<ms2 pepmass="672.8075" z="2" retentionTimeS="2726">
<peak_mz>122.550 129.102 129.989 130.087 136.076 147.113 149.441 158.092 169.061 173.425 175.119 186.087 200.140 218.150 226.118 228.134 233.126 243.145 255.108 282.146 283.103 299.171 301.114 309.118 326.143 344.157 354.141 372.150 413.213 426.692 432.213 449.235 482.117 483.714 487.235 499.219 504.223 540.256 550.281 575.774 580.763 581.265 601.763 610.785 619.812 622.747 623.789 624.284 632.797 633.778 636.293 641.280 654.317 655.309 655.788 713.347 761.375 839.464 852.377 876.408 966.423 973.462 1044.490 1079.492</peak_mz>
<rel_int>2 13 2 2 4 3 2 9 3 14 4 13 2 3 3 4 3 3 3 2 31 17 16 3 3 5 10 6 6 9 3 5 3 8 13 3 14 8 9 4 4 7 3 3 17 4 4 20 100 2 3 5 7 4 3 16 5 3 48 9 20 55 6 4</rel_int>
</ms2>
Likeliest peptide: EGNAPYYTNSTK
Conf.: near certain
Mods: none
Chemical formula: C58H85N15O22
Monoisotopic mass: 1343.5994 Da
Precursor error: +0.8 ppm
Share of listed intensity explained: 34%
Backbone bonds with an ion: 7 of 11
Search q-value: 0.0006
Measured neutral mass: 1343.600 Da
Order not shown by the fragments: E1-N3, N9-T11
Peak assignments:
y1-H2O 129.102
y1-NH3 130.087
imm(Y) 136.076
y1 147.113
b2-H2O 169.061
b3-H2O 283.103
b3 301.114
a4 344.157
b4-H2O 354.141
b4 372.150
y4-NH3 432.213
y4 449.235
y8++ 487.235
y5 550.281
y6 713.347
y7 876.408
y8 973.462
y9 1044.490

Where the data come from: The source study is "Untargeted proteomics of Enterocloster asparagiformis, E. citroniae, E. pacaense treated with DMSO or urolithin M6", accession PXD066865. The sample: material: cell lysate; treatment: vehicle (DMSO); time: 4 h. The digesting enzyme was trypsin. Acquisition instrument: Orbitrap Fusion.